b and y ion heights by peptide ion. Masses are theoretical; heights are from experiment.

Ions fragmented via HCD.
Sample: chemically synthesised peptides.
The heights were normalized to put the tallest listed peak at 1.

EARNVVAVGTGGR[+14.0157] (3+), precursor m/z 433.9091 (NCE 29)
189.135[0.08] <y1>
202.616[0.01] <y4²⁺>
246.156[0.02] <y2>
285.653[0.12] <b5²⁺>
303.178[0.17] <y3>
335.188[0.07] <b6²⁺>
370.706[0.06] <b7²⁺>
404.225[0.20] <y4>
461.247[1.00] <y5>
471.231[0.09] <b4>
499.275[0.02] <b10²⁺>
560.315[0.27] <y6>
570.299[0.59] <b5>
631.352[0.48] <y7>
669.368[0.29] <b6>
740.405[0.72] <b7>
839.473[0.04] <b8>

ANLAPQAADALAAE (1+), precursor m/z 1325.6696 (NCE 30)
186.087[0.29] <b2>
299.171[0.61] <b3>
370.208[0.50] <b4>
595.320[0.20] <b6>
666.357[0.32] <b7>
737.394[0.22] <b8>
852.421[0.22] <b9>
923.458[0.51] <b10>
956.468[1.00] <y10>
1036.542[0.27] <b11>
1107.579[0.13] <b12>

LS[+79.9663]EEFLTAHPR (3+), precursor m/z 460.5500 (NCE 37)
175.119[0.48] <y1>
205.119[0.08] <y3²⁺>
240.638[0.02] <y4²⁺>
272.172[0.67] <y2>
281.090[0.02] <b2>
291.161[0.05] <y5²⁺>
347.703[0.04] <y6²⁺>
409.231[0.26] <y3>
421.238[0.02] <y7²⁺>
480.268[0.46] <y4>
581.315[1.00] <y5>
694.399[0.66] <y6>
841.468[0.34] <y7>
970.510[0.06] <y8>

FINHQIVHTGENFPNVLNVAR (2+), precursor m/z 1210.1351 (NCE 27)
640.320[0.50] <b5>
753.404[1.00] <b6>
852.473[1.00] <b7>
882.516[0.50] <y8>
1023.037[0.25] <y18²⁺>
1080.059[0.50] <y19²⁺>
1329.691[0.50] <y12>
1430.739[0.50] <y13>
1567.798[0.75] <y14>
1666.866[0.75] <y15>

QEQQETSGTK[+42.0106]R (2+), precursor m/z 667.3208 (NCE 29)
175.119[0.15] <y1>
258.108[0.32] <b2>
386.167[0.32] <b3>
503.294[0.46] <y4>
590.326[0.61] <y5>
691.373[1.00] <y6>
820.416[0.55] <y7>
948.474[0.37] <y8>
1076.533[0.35] <y9>

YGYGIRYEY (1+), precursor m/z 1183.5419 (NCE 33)
221.092[0.05] <b2>
384.155[0.05] <b3>
441.177[0.22] <b4>
474.187[0.02] <y3>
554.261[0.06] <b5>
630.288[0.06] <y4>
710.362[0.32] <b6>
743.372[0.03] <y5>
800.394[0.06] <y6>
873.425[0.05] <b7>
963.457[0.04] <y7>
1002.468[0.30] <b8>
1020.479[1.00] <y8>